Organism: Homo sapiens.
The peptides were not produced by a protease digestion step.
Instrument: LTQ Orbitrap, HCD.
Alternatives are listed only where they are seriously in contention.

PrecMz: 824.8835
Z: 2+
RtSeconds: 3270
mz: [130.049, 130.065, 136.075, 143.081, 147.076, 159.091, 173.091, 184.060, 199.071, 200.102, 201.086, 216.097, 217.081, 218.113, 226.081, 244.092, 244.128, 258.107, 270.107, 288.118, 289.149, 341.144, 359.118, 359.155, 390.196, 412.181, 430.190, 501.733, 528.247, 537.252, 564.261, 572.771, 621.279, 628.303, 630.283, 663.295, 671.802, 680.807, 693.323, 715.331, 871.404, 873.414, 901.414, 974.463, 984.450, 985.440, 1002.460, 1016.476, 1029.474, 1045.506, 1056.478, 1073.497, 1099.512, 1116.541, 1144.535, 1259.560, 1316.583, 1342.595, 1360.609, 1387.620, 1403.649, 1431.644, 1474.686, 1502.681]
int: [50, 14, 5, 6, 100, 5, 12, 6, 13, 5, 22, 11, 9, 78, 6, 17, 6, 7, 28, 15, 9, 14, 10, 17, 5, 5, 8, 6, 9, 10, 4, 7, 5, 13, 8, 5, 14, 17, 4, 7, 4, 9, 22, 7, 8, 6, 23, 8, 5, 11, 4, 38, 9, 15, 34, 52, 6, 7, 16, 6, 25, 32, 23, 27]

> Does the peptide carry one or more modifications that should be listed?
No modifications to list.

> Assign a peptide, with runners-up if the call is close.
NEDLRSWTAADTAAQ
Posterior probability: 99%

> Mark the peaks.
y1 +Q at 147.076, y2 +A at 218.113, y3 +A at 289.149, y4 +T at 390.196, b2 +NE at 244.092, b3 +D at 359.118, b5 +LR at 628.303, b6 +S at 715.331, b7 +W at 901.414, b8 +T at 1002.460, b8 2+ at 501.733, b9 +A at 1073.497, b9 2+ at 537.252, b10 +A at 1144.535, b10 2+ at 572.771, b11 +D at 1259.560, b11 2+ at 630.283, b12 +T at 1360.609, b12 2+ at 680.807, b13 +A at 1431.644, b14 +A at 1502.681, y1-NH3 at 130.049, y2-H2O at 200.102, y2-NH3 at 201.086, b2-H2O at 226.081, b8-H2O at 984.450, b8-NH3 at 985.440, b9-NH3 at 1056.478, b9-H2O 2+ at 528.247, b10-NH3 2+ at 564.261, b11-H2O 2+ at 621.279, b12-H2O at 1342.595, b12-H2O 2+ at 671.802, a2 at 216.097, a7 at 873.414, a8 at 974.463, a9 at 1045.506, a10 at 1116.541, a13 at 1403.649, a14 at 1474.686, AA internal at 143.081, TA internal at 173.091, DT-H2O internal at 199.071, DT internal at 217.081, TAA internal at 244.128, AAD internal at 258.107, ADT-H2O internal at 270.107, ADT internal at 288.118, TAAD internal at 359.155, immonium W at 159.091

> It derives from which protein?
HLA class I histocompatibility antigen, B alpha chain (HLA-B, P01889), residues 151 to 165 (not unique: other genes encoding it, 2).

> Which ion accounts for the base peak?
mz=147.076; ion=y1; description=the last residue (Q), charge 1+

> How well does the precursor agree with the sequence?
Calculation gives m/z 824.8817, hence an error of +2.2 ppm.